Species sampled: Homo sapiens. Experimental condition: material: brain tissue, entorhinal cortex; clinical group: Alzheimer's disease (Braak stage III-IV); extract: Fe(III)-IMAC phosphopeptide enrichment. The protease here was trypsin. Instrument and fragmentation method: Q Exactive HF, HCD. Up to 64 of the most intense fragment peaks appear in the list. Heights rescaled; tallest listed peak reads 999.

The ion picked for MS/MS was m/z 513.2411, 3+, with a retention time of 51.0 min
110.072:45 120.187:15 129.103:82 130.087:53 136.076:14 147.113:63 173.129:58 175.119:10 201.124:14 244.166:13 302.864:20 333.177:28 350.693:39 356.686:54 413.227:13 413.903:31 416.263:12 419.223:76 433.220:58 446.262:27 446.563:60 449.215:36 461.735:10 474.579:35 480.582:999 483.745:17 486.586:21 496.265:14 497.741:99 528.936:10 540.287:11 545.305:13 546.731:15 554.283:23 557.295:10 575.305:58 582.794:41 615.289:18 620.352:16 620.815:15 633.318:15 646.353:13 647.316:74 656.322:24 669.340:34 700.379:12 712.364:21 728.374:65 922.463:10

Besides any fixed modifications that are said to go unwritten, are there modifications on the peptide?
Yes. To be listed: phosphorylation on S5.

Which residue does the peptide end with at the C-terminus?
Lysine, written K.

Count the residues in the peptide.
Its length is 12 residues.

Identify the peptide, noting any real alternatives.
YREPS[Phospho]LHEIGEK
Confidence: very strong

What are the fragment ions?
480.582 is prec-H3PO4^3+, 497.741 is b8-H3PO4^2+, 129.103 is y1-H2O, 647.316 is b11-H3PO4^2+, 728.374 is b6-H3PO4, 147.113 is y1, 433.220 is b7-H3PO4^2+, 575.305 is y5, 356.686 is y6^2+, 130.087 is y1-NH3, 110.072 is immonium H, 582.794 is b10-H3PO4^2+, 449.215 is b3, 333.177 is y3, 446.262 is y4, 554.283 is b9-H3PO4^2+, 712.364 is y6, 615.289 is b5-H3PO4, 546.731 is b8^2+, 136.076 is immonium Y, 496.265 is y9-H3PO4^2+, 413.227 is y7^2+, 557.295 is y5-H2O

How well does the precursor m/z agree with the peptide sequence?
Expected m/z 513.2397; deviation +2.7 ppm.

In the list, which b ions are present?
b3 and b8.